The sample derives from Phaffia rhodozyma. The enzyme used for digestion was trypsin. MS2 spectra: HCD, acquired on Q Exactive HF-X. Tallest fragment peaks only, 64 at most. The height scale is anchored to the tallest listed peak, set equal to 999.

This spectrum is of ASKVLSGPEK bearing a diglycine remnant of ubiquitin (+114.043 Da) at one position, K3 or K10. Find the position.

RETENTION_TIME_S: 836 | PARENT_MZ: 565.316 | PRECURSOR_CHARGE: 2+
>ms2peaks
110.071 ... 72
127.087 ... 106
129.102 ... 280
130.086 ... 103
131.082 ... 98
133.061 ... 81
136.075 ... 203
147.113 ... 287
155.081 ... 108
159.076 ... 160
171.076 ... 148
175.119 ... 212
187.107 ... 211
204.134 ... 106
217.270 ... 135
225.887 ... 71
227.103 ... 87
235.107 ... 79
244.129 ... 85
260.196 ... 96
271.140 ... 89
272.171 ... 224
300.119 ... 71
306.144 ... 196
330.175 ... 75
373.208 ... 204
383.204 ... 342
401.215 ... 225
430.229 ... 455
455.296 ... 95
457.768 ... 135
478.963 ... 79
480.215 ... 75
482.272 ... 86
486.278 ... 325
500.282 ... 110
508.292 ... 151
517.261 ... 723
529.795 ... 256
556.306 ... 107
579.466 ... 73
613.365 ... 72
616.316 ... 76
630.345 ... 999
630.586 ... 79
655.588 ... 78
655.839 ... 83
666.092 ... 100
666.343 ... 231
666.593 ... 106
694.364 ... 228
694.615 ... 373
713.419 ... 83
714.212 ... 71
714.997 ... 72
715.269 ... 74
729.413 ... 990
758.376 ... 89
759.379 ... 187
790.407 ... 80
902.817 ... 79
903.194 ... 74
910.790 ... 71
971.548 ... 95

ion(s): y5 at 517.261, y6 at 630.345 and y7 at 729.413 | fits: K3 | does not fit: K10. The site is K3: ASK(gg)VLSGPEK.

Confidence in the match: 0.99
Peak assignments: 630.345: y6, 729.413: y7, 517.261: y5, 430.229: y4, 383.204: b3-H2O, 486.278: y8++, 147.113: y1, 129.102: y1-H2O, 529.795: y9++, 401.215: b3, 373.208: y3, 159.076: b2, 500.282: b4, 155.081: int GP, 556.306: precursor-H2O++, 127.087: int GP-CO, 130.086: y1-NH3, 131.082: a2, 455.296: int K(gg)VL, 971.548: y8, 227.103: int PE, 482.272: b4-H2O, 330.175: int SK(gg), 613.365: b5